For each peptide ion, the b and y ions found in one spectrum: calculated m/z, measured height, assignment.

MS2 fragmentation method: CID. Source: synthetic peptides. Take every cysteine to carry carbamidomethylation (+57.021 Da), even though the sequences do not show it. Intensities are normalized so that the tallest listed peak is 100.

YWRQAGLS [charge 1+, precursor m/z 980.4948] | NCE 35
Mz = 347.1925 | y = 0.1 | assignment = y4
Mz = 350.1499 | y = 7.9 | assignment = b2
Mz = 475.2511 | y = 2.7 | assignment = y5
Mz = 506.2510 | y = 37.6 | assignment = b3
Mz = 631.3522 | y = 14.1 | assignment = y6
Mz = 634.3096 | y = 11.9 | assignment = b4
Mz = 705.3467 | y = 7.8 | assignment = b5
Mz = 762.3682 | y = 18.2 | assignment = b6
Mz = 817.4315 | y = 5.2 | assignment = y7
Mz = 875.4523 | y = 100.0 | assignment = b7

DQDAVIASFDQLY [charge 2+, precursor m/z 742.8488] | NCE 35
Mz = 244.0928 | y = 3.8 | assignment = b2
Mz = 295.1652 | y = 5.5 | assignment = y2
Mz = 359.1198 | y = 7.5 | assignment = b3
Mz = 423.2238 | y = 2.8 | assignment = y3
Mz = 430.1569 | y = 11.7 | assignment = b4
Mz = 529.2253 | y = 64.2 | assignment = b5
Mz = 538.2507 | y = 15.1 | assignment = y4
Mz = 642.3093 | y = 73.0 | assignment = b6
Mz = 685.3192 | y = 36.5 | assignment = y5
Mz = 713.3464 | y = 88.7 | assignment = b7
Mz = 772.3512 | y = 90.9 | assignment = y6
Mz = 800.3785 | y = 33.8 | assignment = b8
Mz = 843.3883 | y = 98.3 | assignment = y7
Mz = 947.4469 | y = 13.7 | assignment = b9
Mz = 956.4724 | y = 100.0 | assignment = y8
Mz = 1055.5408 | y = 7.6 | assignment = y9
Mz = 1062.4739 | y = 3.0 | assignment = b10
Mz = 1126.5779 | y = 1.3 | assignment = y10
Mz = 1190.5323 | y = 21.2 | assignment = b11
Mz = 1241.6049 | y = 0.4 | assignment = y11
Mz = 1303.6165 | y = 16.1 | assignment = b12
Mz = 1369.6635 | y = 0.1 | assignment = y12

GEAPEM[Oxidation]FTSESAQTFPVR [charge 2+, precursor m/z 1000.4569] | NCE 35
Mz = 355.1612 | y = 0.3 | assignment = b4
Mz = 371.2401 | y = 22.6 | assignment = y3
Mz = 484.2038 | y = 1.0 | assignment = b5
Mz = 518.3085 | y = 15.6 | assignment = y4
Mz = 561.2829 | y = 0.1 | assignment = y10²⁺
Mz = 611.8068 | y = 0.4 | assignment = y11²⁺
Mz = 619.3562 | y = 15.9 | assignment = y5
Mz = 631.2392 | y = 2.0 | assignment = b6
Mz = 685.3409 | y = 0.1 | assignment = y12²⁺
Mz = 747.4148 | y = 14.2 | assignment = y6
Mz = 758.8586 | y = 0.4 | assignment = y13²⁺
Mz = 778.3076 | y = 5.7 | assignment = b7
Mz = 818.4519 | y = 7.8 | assignment = y7
Mz = 823.3799 | y = 0.6 | assignment = y14²⁺
Mz = 871.9064 | y = 100.0 | assignment = y15²⁺
Mz = 879.3553 | y = 6.7 | assignment = b8
Mz = 905.4839 | y = 20.2 | assignment = y8
Mz = 907.4249 | y = 45.2 | assignment = y16²⁺
Mz = 966.3873 | y = 2.9 | assignment = b9
Mz = 1034.5265 | y = 8.5 | assignment = y9
Mz = 1095.4299 | y = 9.0 | assignment = b10
Mz = 1121.5586 | y = 17.2 | assignment = y10
Mz = 1182.4619 | y = 3.7 | assignment = b11
Mz = 1222.6062 | y = 16.9 | assignment = y11
Mz = 1253.4990 | y = 5.6 | assignment = b12
Mz = 1369.6747 | y = 14.1 | assignment = y12
Mz = 1381.5576 | y = 10.3 | assignment = b13
Mz = 1482.6053 | y = 9.3 | assignment = b14
Mz = 1516.7101 | y = 8.5 | assignment = y13
Mz = 1629.6737 | y = 22.9 | assignment = b15
Mz = 1645.7527 | y = 1.5 | assignment = y14
Mz = 1726.7264 | y = 0.2 | assignment = b16
Mz = 1742.8054 | y = 1.3 | assignment = y15
Mz = 1825.7949 | y = 6.0 | assignment = b17

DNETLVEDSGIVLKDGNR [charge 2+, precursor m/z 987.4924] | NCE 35
Mz = 289.1619 | y = 1.2 | assignment = y2
Mz = 346.1833 | y = 51.4 | assignment = y3
Mz = 359.1198 | y = 4.9 | assignment = b3
Mz = 460.1674 | y = 9.5 | assignment = b4
Mz = 461.2103 | y = 25.9 | assignment = y4
Mz = 486.2853 | y = 3.6 | assignment = y9²⁺
Mz = 573.2515 | y = 15.3 | assignment = b5
Mz = 587.3148 | y = 1.9 | assignment = y11²⁺
Mz = 589.3052 | y = 23.9 | assignment = y5
Mz = 651.8361 | y = 3.7 | assignment = y12²⁺
Mz = 672.3199 | y = 21.5 | assignment = b6
Mz = 701.3702 | y = 16.0 | assignment = y13²⁺
Mz = 702.3893 | y = 57.0 | assignment = y6
Mz = 757.9123 | y = 14.9 | assignment = y14²⁺
Mz = 801.3625 | y = 56.3 | assignment = b7
Mz = 801.4577 | y = 56.3 | assignment = y7
Mz = 808.4361 | y = 35.8 | assignment = y15²⁺
Mz = 843.4150 | y = 4.1 | assignment = b16²⁺
Mz = 872.9574 | y = 13.8 | assignment = y16²⁺
Mz = 900.4365 | y = 8.7 | assignment = b17²⁺
Mz = 914.5418 | y = 20.4 | assignment = y8
Mz = 916.3894 | y = 12.9 | assignment = b8
Mz = 971.5632 | y = 45.3 | assignment = y9
Mz = 1003.4214 | y = 1.9 | assignment = b9
Mz = 1058.5953 | y = 100.0 | assignment = y10
Mz = 1060.4429 | y = 23.4 | assignment = b10
Mz = 1173.5270 | y = 57.9 | assignment = b11
Mz = 1173.6222 | y = 57.9 | assignment = y11
Mz = 1272.5955 | y = 13.3 | assignment = b12
Mz = 1302.6648 | y = 85.4 | assignment = y12
Mz = 1385.6794 | y = 13.1 | assignment = b13
Mz = 1401.7333 | y = 49.2 | assignment = y13
Mz = 1513.7744 | y = 4.7 | assignment = b14
Mz = 1514.8173 | y = 16.8 | assignment = y14
Mz = 1615.8650 | y = 4.8 | assignment = y15
Mz = 1628.8014 | y = 29.9 | assignment = b15
Mz = 1685.8229 | y = 0.5 | assignment = b16
Mz = 1744.9076 | y = 0.3 | assignment = y16
Mz = 1799.8657 | y = 2.4 | assignment = b17

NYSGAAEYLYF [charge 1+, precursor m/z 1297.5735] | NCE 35
Mz = 365.1456 | y = 0.1 | assignment = b3
Mz = 422.1670 | y = 0.1 | assignment = b4
Mz = 442.2336 | y = 0.4 | assignment = y3
Mz = 493.2041 | y = 1.0 | assignment = b5
Mz = 564.2413 | y = 1.7 | assignment = b6
Mz = 605.2970 | y = 3.1 | assignment = y4
Mz = 693.2839 | y = 7.1 | assignment = b7
Mz = 734.3396 | y = 2.5 | assignment = y5
Mz = 805.3767 | y = 2.4 | assignment = y6
Mz = 856.3472 | y = 19.8 | assignment = b8
Mz = 876.4138 | y = 0.6 | assignment = y7
Mz = 933.4352 | y = 5.8 | assignment = y8
Mz = 969.4312 | y = 60.4 | assignment = b9
Mz = 1020.4673 | y = 5.3 | assignment = y9
Mz = 1132.4945 | y = 100.0 | assignment = b10
Mz = 1183.5306 | y = 1.5 | assignment = y10

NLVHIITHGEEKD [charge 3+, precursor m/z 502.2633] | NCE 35
Mz = 196.0948 | y = 0.1 | assignment = y3²⁺
Mz = 228.1343 | y = 14.3 | assignment = b2
Mz = 262.1397 | y = 2.3 | assignment = y2
Mz = 289.1268 | y = 0.3 | assignment = y5²⁺
Mz = 289.1765 | y = 0.3 | assignment = b5²⁺
Mz = 327.2027 | y = 13.9 | assignment = b3
Mz = 345.7185 | y = 2.1 | assignment = b6²⁺
Mz = 357.6563 | y = 8.2 | assignment = y6²⁺
Mz = 391.1823 | y = 6.2 | assignment = y3
Mz = 396.2423 | y = 1.8 | assignment = b7²⁺
Mz = 408.1801 | y = 9.5 | assignment = y7²⁺
Mz = 464.2616 | y = 20.9 | assignment = b4
Mz = 464.7222 | y = 14.6 | assignment = y8²⁺
Mz = 464.7718 | y = 14.6 | assignment = b8²⁺
Mz = 493.2825 | y = 17.5 | assignment = b9²⁺
Mz = 520.2249 | y = 1.7 | assignment = y4
Mz = 521.2642 | y = 9.1 | assignment = y9²⁺
Mz = 557.8038 | y = 5.1 | assignment = b10²⁺
Mz = 577.2464 | y = 16.0 | assignment = y5
Mz = 577.3456 | y = 16.0 | assignment = b5
Mz = 589.7936 | y = 100.0 | assignment = y10²⁺
Mz = 622.3251 | y = 8.0 | assignment = b11²⁺
Mz = 639.3279 | y = 87.7 | assignment = y11²⁺
Mz = 686.3726 | y = 19.4 | assignment = b12²⁺
Mz = 690.4297 | y = 5.7 | assignment = b6
Mz = 695.8699 | y = 4.4 | assignment = y12²⁺
Mz = 714.3053 | y = 3.5 | assignment = y6
Mz = 791.4774 | y = 2.4 | assignment = b7
Mz = 815.3530 | y = 4.9 | assignment = y7
Mz = 928.4371 | y = 7.5 | assignment = y8
Mz = 928.5363 | y = 7.5 | assignment = b8
Mz = 985.5578 | y = 0.1 | assignment = b9
Mz = 1041.5211 | y = 5.0 | assignment = y9
Mz = 1114.6003 | y = 0.2 | assignment = b10
Mz = 1243.6429 | y = 0.1 | assignment = b11

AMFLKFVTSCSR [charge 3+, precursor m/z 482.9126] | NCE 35
Mz = 175.1190 | y = 5.4 | assignment = y1
Mz = 203.0849 | y = 7.3 | assignment = b2
Mz = 255.1105 | y = 1.5 | assignment = y4²⁺
Mz = 262.1510 | y = 1.5 | assignment = y2
Mz = 296.1698 | y = 0.8 | assignment = b5²⁺
Mz = 305.6343 | y = 6.4 | assignment = y5²⁺
Mz = 350.1533 | y = 3.2 | assignment = b3
Mz = 355.1685 | y = 1.8 | assignment = y6²⁺
Mz = 419.2382 | y = 6.2 | assignment = b7²⁺
Mz = 422.1816 | y = 2.8 | assignment = y3
Mz = 428.7027 | y = 1.5 | assignment = y7²⁺
Mz = 463.2374 | y = 4.8 | assignment = b4
Mz = 469.7621 | y = 3.4 | assignment = b8²⁺
Mz = 492.7502 | y = 3.1 | assignment = y8²⁺
Mz = 509.2137 | y = 5.7 | assignment = y4
Mz = 513.2781 | y = 1.0 | assignment = b9²⁺
Mz = 549.2922 | y = 11.5 | assignment = y9²⁺
Mz = 591.3323 | y = 1.9 | assignment = b5
Mz = 593.2934 | y = 3.9 | assignment = b10²⁺
Mz = 610.2614 | y = 10.0 | assignment = y5
Mz = 622.8264 | y = 100.0 | assignment = y10²⁺
Mz = 688.3467 | y = 1.9 | assignment = y11²⁺
Mz = 709.3298 | y = 0.8 | assignment = y6
Mz = 738.4008 | y = 2.0 | assignment = b6
Mz = 837.4691 | y = 2.2 | assignment = b7
Mz = 856.3982 | y = 0.1 | assignment = y7
Mz = 938.5168 | y = 0.8 | assignment = b8
Mz = 1025.5488 | y = 0.1 | assignment = b9